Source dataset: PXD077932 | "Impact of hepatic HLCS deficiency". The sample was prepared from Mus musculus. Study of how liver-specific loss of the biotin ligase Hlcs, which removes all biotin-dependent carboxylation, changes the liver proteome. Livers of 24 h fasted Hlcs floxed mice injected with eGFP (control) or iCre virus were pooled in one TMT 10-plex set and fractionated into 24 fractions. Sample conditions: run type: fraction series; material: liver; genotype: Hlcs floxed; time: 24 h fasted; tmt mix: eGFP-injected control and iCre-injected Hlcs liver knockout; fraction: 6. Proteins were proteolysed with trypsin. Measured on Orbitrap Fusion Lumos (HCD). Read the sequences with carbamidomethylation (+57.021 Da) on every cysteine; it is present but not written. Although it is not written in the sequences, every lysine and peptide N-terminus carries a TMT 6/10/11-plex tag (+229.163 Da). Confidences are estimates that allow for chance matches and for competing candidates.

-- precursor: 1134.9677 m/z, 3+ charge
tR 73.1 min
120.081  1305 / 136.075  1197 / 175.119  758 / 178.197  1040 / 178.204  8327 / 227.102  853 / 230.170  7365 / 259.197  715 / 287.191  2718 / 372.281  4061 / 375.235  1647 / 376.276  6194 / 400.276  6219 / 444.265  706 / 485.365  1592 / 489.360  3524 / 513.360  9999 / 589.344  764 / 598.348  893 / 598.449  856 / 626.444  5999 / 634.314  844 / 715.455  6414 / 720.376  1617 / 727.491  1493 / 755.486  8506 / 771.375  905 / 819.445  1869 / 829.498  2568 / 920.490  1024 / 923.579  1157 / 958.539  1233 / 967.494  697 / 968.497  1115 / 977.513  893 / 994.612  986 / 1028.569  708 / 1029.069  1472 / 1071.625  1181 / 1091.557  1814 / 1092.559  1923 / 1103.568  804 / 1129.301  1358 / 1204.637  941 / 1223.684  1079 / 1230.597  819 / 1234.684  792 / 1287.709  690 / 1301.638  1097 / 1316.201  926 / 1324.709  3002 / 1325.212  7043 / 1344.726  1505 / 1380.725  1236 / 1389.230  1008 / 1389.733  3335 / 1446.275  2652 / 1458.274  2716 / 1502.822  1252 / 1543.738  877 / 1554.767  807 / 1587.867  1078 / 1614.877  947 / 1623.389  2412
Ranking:
* GLLIEPAANSYLLAERDLYLENPEIK (0.99)
Formula: C150[13C]8H254N34[15N]2O46
Mass error: -1.2 ppm
Backbone bonds with an ion: 15 of 25
Protein match: Protein-glutamine gamma-glutamyltransferase 2 (Tgm2, P21981)
Residues: 564-589
Species: Mus musculus
Measured neutral mass: 3401.881 Da
Residues the ladder does not order: P6-A7, N9-D17, P23-E24
Marked peaks: b(3) (513.360), b(5) (755.486), cleaved tag (230.170), y(21)++ 13C (1325.212), y(4) (715.455), b(2) (400.276), y(1) (376.276), b(4) (626.444), a(2) (372.281), y(2) (489.360), y(21)++ (1324.709), b(1) (287.191), y(5) (829.498), a(3) (485.365), b(22)++ (1344.726), a(5) (727.491), b(17)++ 13C (1029.069), p-NH3+++ (1129.301), y(22)-NH3++ (1380.725), y(6) (958.539), Imm-Y (136.075), y(7) (1071.625), b(7) (923.579), y(22)++ (1389.230), b(8) (994.612), y(21)-NH3++ (1316.201), a(4) (598.449), internal EP (227.102), y(8) (1234.684), a(1) (259.197), b(17)++ (1028.569), b(21)++ (1287.709)
Likely interfering peptide: VDEFVTGNLSFDQINQAFDLM(ox)HSGDSIR, charge 3, m/z 1134.22; its peaks: y(1) (175.119), y(3) (375.235), b(2) (444.265), y(6) (634.314), b(4) (720.376), y(7) (771.375), b(5) (819.445), b(6) (920.490), b(7) (977.513), b(8) (1091.557), b(9) (1204.637)